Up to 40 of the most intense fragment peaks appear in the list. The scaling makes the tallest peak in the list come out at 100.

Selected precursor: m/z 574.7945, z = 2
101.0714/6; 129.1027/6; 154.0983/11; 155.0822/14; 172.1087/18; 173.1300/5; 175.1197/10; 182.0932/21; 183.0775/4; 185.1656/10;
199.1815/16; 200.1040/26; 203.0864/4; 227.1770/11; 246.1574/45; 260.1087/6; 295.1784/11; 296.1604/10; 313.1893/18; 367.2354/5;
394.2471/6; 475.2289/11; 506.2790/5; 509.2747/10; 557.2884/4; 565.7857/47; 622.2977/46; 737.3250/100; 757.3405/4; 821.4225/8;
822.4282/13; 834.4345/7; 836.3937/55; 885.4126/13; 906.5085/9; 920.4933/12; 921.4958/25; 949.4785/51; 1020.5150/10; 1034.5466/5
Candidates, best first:
* QALVDFNDAR [almost certain]
PTMs: none
Formula: C49H77N15O17
Intensity explained: 74%
Bonds covered: 8 of 9
Source protein: YicC family protein (C3Y92_05495, A0A4P6HIS1)
Fragment ions: 175.1197 y1; 246.1574 y2; 475.2289 y4; 622.2977 y5; 737.3250 y6; 836.3937 y7; 949.4785 y8; 1020.5150 y9; 200.1040 b2; 313.1893 b3; 182.0932 b2-H2O; 183.0775 b2-NH3; 295.1784 b3-H2O; 296.1604 b3-NH3; 394.2471 b4-H2O; 509.2747 b5-H2O; 885.4126 b8-H2O; 101.0714 a1; 172.1087 a2; 565.7857 precursor-H2O^2+

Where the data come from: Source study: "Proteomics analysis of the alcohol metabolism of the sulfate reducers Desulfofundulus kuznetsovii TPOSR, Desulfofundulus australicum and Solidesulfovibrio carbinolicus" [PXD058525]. The sample: material: cells; genotype: wild type; treatment: electron donor: ethanol; dose: 20 mM; medium: sulfate basal medium with cobalt and vitamin B12; time: mid-exponential phase. Protease for the digest: trypsin. Spectra were acquired by HCD fragmentation; the instrument was Orbitrap Exploris 480.